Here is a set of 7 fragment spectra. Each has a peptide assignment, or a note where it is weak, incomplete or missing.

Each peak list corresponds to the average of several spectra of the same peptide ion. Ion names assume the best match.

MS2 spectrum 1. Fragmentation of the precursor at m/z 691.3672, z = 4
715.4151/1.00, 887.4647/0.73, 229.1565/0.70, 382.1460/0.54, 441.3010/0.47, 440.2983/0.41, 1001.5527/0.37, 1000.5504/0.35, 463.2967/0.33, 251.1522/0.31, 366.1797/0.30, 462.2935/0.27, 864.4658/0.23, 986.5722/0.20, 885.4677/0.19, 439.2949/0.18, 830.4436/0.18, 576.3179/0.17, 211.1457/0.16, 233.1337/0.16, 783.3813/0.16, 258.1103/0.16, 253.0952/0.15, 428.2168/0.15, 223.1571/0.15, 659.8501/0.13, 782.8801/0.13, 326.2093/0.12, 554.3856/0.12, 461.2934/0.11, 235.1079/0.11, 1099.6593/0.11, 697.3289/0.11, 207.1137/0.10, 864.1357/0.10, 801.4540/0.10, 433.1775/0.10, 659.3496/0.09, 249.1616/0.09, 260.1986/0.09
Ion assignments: 260.1986 -> y2 +IK, 801.4540 -> y7, 986.5722 -> y9 +GK, 1099.6593 -> y10 +L, 864.1357 -> y22^3, 782.8801 -> b13^2, 783.3813 -> b13^2 isotope, 864.4658 -> y22^3 isotope
Peptide: TAYIDRIHTSYENVLGKNNVDVIK [fairly high, 90%]

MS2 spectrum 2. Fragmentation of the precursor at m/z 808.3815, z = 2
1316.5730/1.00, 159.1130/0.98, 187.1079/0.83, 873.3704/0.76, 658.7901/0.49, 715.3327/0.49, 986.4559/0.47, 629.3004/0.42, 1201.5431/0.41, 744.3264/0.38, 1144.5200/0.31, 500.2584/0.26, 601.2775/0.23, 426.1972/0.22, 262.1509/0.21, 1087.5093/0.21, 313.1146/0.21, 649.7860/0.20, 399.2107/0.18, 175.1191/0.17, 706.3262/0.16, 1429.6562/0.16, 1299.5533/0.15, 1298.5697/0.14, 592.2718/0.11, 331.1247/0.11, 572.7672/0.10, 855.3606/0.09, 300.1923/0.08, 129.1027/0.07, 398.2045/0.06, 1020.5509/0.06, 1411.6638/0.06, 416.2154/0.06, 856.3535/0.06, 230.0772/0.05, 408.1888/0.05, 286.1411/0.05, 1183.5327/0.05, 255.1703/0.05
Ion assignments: 175.1191 -> y1 +R, 262.1509 -> y2 +S, 399.2107 -> y3 +H, 500.2584 -> y4 +T, 629.3004 -> y5 +E, 744.3264 -> y6 +D, 873.3704 -> y7 +E, 986.4559 -> y8 +I, 1087.5093 -> y9 +T, 1144.5200 -> y10 +G, 572.7672 -> y10^2, 1201.5431 -> y11 +G, 601.2775 -> y11^2, 1316.5730 -> y12 +N[+0.9840], 658.7901 -> y12^2, 1429.6562 -> y13 +I, 715.3327 -> y13^2, 187.1079 -> b2 +SV, 300.1923 -> b3 +I, 855.3606 -> y7-H2O, 1183.5327 -> y11-H2O, 592.2718 -> y11-H2O^2, 1298.5697 -> y12-H2O, 1299.5533 -> y12-NH3, 649.7860 -> y12-H2O^2, 706.3262 -> y13-H2O^2, 159.1130 -> a2, 230.0772 -> N[+0.9840]GG internal, 286.1411 -> IN[+0.9840]G internal, 331.1247 -> N[+0.9840]GGT internal, 856.3535 -> y7-H2O isotope
Peptide: SVIN[+0.9840]GGTIEDETHSR [high, 99%]

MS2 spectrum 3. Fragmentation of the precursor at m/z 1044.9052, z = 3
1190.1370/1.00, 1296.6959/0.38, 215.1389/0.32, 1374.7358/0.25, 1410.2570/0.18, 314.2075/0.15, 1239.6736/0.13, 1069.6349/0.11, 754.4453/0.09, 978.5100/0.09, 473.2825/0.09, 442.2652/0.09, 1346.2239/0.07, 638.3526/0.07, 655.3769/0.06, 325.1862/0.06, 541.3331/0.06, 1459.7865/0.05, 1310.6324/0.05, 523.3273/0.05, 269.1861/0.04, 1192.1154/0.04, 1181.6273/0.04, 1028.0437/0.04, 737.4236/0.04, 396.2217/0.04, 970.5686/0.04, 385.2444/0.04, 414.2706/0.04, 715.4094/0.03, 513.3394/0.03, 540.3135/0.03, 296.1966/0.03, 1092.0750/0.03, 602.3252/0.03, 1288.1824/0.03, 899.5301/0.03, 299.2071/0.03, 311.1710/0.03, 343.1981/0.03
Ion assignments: 473.2825 -> y5, 602.3252 -> y6 +E, 715.4094 -> y7 +L, 899.5301 -> y9 +AL, 970.5686 -> y10 +A, 1069.6349 -> y11 +V, 978.5100 -> y20^2, 1028.0437 -> y21^2 +V, 1092.0750 -> y22^2 +Q, 1190.1370 -> y24^2 +PV, 1239.6736 -> y25^2 +V, 1296.6959 -> y26^2 +N, 1346.2239 -> y27^2 +V, 1374.7358 -> y28^2 +G, 1410.2570 -> y29^2 +A, 1459.7865 -> y30^2 +V, 215.1389 -> b2 +TL, 314.2075 -> b3 +V, 385.2444 -> b4 +A, 442.2652 -> b5 +G, 541.3331 -> b6 +V, 655.3769 -> b7 +N, 754.4453 -> b8 +V, 1181.6273 -> y24-NH3^2, 1288.1824 -> y26-NH3^2, 296.1966 -> b3-H2O, 523.3273 -> b6-H2O, 638.3526 -> b7-NH3, 737.4236 -> b8-NH3, 414.2706 -> a5, 513.3394 -> a6, 311.1710 -> NVP internal, 325.1862 -> PVQ internal
Peptide: TLVAGVNVPVQVGGGVRSEEDVAALLEAGVAR [high, 99%]

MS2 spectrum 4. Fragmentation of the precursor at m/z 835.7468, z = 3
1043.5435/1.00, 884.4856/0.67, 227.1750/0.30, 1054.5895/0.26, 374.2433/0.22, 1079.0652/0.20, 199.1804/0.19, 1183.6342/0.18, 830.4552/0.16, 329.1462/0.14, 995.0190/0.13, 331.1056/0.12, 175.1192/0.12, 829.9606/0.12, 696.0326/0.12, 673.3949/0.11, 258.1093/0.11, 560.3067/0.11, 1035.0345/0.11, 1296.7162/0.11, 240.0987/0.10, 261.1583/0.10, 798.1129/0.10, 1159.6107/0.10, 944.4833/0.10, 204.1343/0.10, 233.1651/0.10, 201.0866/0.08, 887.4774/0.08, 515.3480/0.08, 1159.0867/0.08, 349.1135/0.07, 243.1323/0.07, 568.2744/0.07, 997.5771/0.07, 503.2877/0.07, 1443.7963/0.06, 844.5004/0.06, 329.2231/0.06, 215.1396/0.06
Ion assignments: 175.1192 -> y1 +R, 515.3480 -> y4 +ALR, 829.9606 -> y14^2, 887.4774 -> y15^2 +D, 944.4833 -> y16^2 +N, 995.0190 -> y17^2 +T, 1043.5435 -> y18^2 +P, 1079.0652 -> y19^2 +A, 1159.0867 -> y20^2 +C[+57.0215], 349.1135 -> b3 +STC[+57.0215], 1035.0345 -> y18-NH3^2, 331.1056 -> b3-H2O, 830.4552 -> y14^2 isotope
Peptide: STC[+57.0215]APTNDNLMELVVMVDALRR [fairly high, 90%]

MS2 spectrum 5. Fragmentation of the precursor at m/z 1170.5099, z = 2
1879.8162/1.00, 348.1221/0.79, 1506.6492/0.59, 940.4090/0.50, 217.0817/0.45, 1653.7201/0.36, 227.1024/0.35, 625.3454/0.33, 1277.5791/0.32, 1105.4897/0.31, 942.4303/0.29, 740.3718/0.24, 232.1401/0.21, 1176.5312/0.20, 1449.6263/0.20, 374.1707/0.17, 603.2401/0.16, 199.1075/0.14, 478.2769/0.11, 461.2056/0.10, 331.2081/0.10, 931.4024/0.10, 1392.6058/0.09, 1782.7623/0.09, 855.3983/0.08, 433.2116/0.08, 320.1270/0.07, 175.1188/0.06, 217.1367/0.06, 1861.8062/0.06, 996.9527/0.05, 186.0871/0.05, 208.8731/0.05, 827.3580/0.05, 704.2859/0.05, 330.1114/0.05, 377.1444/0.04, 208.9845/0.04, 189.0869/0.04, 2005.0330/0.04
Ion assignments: 175.1188 -> y1 +R, 232.1401 -> y2 +G, 331.2081 -> y3 +V, 478.2769 -> y4 +F, 625.3454 -> y5 +F, 740.3718 -> y6 +D, 855.3983 -> y7 +D, 942.4303 -> y8 +S, 1105.4897 -> y9 +Y, 1176.5312 -> y10 +A, 1277.5791 -> y11 +T, 1392.6058 -> y12 +D, 1449.6263 -> y13 +G, 1506.6492 -> y14 +G, 1653.7201 -> y15 +F, 827.3580 -> y15^2, 1782.7623 -> y16 +E, 1879.8162 -> y17 +P, 940.4090 -> y17^2, 996.9527 -> y18^2 +L, 217.0817 -> b2 +TD, 348.1221 -> b3 +M, 461.2056 -> b4 +L, 1861.8062 -> y17-H2O, 931.4024 -> y17-H2O^2, 330.1114 -> b3-H2O, 189.0869 -> a2, 320.1270 -> a3, 433.2116 -> a4, 199.1075 -> PE-CO internal, 227.1024 -> PE internal, 374.1707 -> PEF internal, 377.1444 -> FGGD internal, 603.2401 -> PEFGGD internal
Peptide: TDMLPEFGGDTAYSDDFFVGR [high, 99%]

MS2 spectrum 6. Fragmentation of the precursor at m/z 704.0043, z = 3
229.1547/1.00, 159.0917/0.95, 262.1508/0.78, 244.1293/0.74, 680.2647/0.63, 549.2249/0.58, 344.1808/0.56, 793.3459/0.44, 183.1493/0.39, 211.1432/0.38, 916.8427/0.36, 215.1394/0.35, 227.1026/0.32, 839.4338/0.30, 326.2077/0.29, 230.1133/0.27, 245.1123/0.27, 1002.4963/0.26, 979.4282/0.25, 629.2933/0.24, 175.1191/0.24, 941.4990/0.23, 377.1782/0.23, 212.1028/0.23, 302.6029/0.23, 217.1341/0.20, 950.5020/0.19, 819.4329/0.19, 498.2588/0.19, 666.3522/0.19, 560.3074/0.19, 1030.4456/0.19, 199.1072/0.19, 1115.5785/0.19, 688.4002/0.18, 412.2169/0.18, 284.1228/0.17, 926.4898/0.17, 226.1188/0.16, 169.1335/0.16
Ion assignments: 175.1191 -> y1 +R, 262.1508 -> y2 +S, 377.1782 -> y3 +D, 549.2249 -> y5 +GD, 680.2647 -> y6 +M, 793.3459 -> y7 +L, 979.4282 -> y8 +W, 199.1072 -> b2 +TP, 498.2588 -> b5 +ADI, 284.1228 -> PAD internal, 159.0917 -> Imm-W
Peptide: TPADIM[+15.9949]PLYLWLMGDDSR [low, 60%]; else TPADIMPLYLW[+15.9949]LMGDDSR [very low, 35%]

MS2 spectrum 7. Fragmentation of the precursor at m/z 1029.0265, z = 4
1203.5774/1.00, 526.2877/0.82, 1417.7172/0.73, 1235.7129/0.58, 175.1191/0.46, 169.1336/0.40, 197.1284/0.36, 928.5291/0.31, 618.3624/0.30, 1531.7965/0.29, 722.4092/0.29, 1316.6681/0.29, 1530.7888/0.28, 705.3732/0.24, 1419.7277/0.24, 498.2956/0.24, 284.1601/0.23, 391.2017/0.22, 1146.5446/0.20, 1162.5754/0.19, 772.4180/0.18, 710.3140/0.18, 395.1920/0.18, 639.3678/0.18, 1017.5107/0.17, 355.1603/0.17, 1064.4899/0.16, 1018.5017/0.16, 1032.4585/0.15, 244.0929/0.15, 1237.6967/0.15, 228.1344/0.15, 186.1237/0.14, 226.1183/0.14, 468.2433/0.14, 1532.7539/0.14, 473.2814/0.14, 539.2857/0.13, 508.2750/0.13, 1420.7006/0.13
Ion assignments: 175.1191 -> y1 +R, 473.2814 -> y4 +NLA, 772.4180 -> y7 +GLE, 1017.5107 -> y9 +NM, 1146.5446 -> y10 +E, 1203.5774 -> y11 +G, 1316.6681 -> y12 +L, 1417.7172 -> y13 +T, 1530.7888 -> y14 +I, 1419.7277 -> y26-H2O^2, 1162.5754 -> b21-NH3^2, 284.1601 -> PVS internal, 526.2877 -> PVSEL internal, 639.3678 -> PVSELI internal, 1018.5017 -> y9 isotope, 1531.7965 -> y14 isotope
Peptide: TPSLRTHTTM[+15.9949]N[+0.9840]LTELKN[+0.9840]TPVSELITLGENMGLENLAR [fairly high, 90%]

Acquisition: The sample was sourced from Escherichia coli. Fragmentation method: HCD.